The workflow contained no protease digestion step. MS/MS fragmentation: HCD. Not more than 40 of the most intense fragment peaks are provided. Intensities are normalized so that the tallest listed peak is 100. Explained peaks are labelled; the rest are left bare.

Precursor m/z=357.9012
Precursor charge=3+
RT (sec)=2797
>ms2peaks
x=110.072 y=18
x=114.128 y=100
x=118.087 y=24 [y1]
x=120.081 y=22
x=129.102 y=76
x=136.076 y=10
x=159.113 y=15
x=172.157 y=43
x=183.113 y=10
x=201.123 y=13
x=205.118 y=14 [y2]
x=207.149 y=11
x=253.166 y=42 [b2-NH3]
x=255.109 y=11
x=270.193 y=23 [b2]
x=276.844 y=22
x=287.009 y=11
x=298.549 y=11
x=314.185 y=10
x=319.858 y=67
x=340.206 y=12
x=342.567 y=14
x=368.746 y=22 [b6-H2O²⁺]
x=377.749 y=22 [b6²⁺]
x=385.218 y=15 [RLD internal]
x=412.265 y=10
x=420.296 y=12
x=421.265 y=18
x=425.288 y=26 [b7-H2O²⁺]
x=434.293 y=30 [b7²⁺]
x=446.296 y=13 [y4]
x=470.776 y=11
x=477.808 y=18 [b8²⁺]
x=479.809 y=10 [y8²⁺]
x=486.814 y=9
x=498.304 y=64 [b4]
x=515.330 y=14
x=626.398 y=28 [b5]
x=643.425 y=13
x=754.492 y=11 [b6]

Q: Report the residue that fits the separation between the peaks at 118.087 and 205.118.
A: It works out to 87.031, which fits serine (S) (residue mass 87.032).

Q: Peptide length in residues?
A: Its length is 9 residues.

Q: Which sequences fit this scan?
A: IRLDKKLSV
Probability correct: 0.99

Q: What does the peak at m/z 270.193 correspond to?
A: m/z: 270.193 | Ion: b2 | Description: the first 2 residues (IR), charge 1+

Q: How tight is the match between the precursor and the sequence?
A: The calculated m/z is 357.9010, so the error is +0.6 ppm.

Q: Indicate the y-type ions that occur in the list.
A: y1, y2, y4 and y8.